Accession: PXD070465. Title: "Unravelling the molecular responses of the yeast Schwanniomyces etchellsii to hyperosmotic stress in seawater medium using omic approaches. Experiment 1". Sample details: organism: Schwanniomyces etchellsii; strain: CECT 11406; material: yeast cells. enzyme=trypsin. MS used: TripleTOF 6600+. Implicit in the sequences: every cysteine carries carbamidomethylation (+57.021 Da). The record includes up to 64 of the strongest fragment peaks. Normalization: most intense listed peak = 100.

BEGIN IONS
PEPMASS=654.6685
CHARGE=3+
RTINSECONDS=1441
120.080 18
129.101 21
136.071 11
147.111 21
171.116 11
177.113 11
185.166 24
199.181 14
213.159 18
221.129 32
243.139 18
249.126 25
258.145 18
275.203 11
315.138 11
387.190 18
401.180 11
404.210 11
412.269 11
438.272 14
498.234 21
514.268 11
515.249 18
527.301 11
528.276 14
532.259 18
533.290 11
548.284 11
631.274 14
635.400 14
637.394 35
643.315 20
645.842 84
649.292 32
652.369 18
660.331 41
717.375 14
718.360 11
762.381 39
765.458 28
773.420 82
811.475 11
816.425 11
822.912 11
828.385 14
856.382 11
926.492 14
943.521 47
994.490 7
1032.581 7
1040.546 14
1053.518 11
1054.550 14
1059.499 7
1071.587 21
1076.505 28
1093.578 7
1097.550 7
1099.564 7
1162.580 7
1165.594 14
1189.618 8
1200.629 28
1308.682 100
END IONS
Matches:
#1 TFSQNAIEQGLLQQQEK: 0.99
Elemental formula: C84H136N24O30
Theoretical neutral mass: 1960.9854 Da
Error: -0.9 ppm
Explained intensity: 44%
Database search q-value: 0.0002
Precursor neutral mass: 1960.984 Da
Peak labels: 147.11 -> y1 +K; 404.21 -> y3 +QE; 660.33 -> y5 +QQ; 773.42 -> y6 +L; 943.52 -> y8 +GL; 1071.59 -> y9 +Q; 1200.63 -> y10 +E; 249.13 -> b2 +TF; 649.29 -> b6; 762.38 -> b7 +I; 1076.51 -> b10 +EQG; 258.15 -> y2-H2O; 387.19 -> y3-NH3; 514.27 -> y4-H2O; 515.25 -> y4-NH3; 643.32 -> y5-NH3; 926.49 -> y8-NH3; 1054.55 -> y9-NH3; 631.27 -> b6-H2O; 221.13 -> a2; 401.18 -> internal SQNA; 120.08 -> immonium F